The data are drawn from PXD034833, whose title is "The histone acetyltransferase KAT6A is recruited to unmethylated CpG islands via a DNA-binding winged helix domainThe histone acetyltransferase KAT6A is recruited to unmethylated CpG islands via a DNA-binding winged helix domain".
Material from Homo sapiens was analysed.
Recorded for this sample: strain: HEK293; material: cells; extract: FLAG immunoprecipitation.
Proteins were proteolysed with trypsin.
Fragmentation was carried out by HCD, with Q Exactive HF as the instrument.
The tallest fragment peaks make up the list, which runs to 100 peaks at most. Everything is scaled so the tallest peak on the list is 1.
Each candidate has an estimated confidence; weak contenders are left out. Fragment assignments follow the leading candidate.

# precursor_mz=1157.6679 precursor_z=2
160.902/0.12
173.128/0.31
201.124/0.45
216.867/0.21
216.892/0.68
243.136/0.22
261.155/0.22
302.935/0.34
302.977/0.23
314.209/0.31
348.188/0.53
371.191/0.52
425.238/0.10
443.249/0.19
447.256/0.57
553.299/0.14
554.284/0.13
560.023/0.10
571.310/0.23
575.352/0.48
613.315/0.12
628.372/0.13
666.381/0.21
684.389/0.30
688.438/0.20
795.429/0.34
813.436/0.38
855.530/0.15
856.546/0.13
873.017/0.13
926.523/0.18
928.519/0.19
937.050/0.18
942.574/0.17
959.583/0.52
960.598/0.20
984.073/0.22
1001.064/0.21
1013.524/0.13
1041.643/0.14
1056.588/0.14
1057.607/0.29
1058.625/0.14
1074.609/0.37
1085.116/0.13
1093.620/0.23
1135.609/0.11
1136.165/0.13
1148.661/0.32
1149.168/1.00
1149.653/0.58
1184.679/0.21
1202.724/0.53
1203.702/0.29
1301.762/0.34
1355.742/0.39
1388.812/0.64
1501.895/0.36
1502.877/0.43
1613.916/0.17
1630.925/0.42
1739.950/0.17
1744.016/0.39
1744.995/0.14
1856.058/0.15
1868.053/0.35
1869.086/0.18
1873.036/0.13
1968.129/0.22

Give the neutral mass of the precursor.
The expression (m/z − 1.00728) × 2 evaluates to 2313.321 Da.

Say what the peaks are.
a(2) = 173.128, b(2) = 201.124, internal LE = 243.136, y(2) = 261.155, b(3) = 314.209, y(3) = 348.188, internal LEQ = 371.191, b(4)-H2O = 425.238, b(4) = 443.249, y(4) = 447.256, b(5)-H2O = 553.299, b(5)-NH3 = 554.284, b(5) = 571.310, y(5) = 575.352, b(6)-H2O = 666.381, b(6) = 684.389, y(6) = 688.438, b(7)-H2O = 795.429, b(7) = 813.436, b(8) = 926.523, y(9)-NH3 = 942.574, y(9) = 959.583, b(18)(2+) = 984.073, y(18)(2+) = 1001.064, y(10)-H2O = 1056.588, y(19)(2+) = 1057.607, y(10) = 1074.609, precursor-H2O(2+) = 1148.661, precursor-NH3(2+) = 1149.168, y(11)-H2O = 1184.679, y(11) = 1202.724, y(12) = 1301.762, b(12) = 1355.742, y(13) = 1388.812, y(14) = 1501.895, y(15)-NH3 = 1613.916, y(15) = 1630.925, b(16) = 1739.950, y(16) = 1744.016, b(17) = 1868.053

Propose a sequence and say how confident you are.
* TVLEQLELSVKDGTILKVSNK, probability 99%

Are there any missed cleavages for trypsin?
2 found, after K11 and K17.

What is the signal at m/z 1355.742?
m/z 1355.742 corresponds to b(12), i.e. the first 12 residues (TVLEQLELSVKD), charge 1+.